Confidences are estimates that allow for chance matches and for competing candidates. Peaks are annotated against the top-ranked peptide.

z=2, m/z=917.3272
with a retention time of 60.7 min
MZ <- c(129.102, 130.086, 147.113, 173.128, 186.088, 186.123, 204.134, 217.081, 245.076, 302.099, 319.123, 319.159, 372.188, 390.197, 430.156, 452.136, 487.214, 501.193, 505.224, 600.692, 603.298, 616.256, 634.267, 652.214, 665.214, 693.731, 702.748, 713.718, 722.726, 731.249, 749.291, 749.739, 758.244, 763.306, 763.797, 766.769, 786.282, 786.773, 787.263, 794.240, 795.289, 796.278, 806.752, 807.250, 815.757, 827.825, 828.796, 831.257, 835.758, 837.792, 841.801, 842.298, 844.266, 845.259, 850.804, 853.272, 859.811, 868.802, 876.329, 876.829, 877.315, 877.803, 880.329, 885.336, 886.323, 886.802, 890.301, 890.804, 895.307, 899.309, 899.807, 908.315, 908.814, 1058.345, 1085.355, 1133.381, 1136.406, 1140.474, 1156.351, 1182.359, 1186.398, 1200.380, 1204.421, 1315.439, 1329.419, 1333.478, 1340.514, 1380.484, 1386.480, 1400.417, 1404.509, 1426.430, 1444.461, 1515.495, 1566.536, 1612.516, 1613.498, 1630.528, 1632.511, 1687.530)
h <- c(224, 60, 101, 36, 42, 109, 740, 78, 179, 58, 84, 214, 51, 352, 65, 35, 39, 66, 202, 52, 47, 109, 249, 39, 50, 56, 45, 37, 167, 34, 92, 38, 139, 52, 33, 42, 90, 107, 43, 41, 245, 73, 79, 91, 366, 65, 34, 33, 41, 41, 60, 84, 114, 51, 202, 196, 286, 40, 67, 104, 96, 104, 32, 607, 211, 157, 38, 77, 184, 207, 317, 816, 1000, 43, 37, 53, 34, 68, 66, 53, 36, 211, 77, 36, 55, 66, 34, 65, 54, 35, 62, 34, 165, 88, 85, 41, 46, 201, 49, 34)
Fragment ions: no assignments
Candidates, best first: no peptide assigned
Observed mass: 1832.640 Da

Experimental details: Source organism: Arabidopsis thaliana. The digesting enzyme was trypsin. Acquisition details: instrument Q Exactive, fragmentation HCD.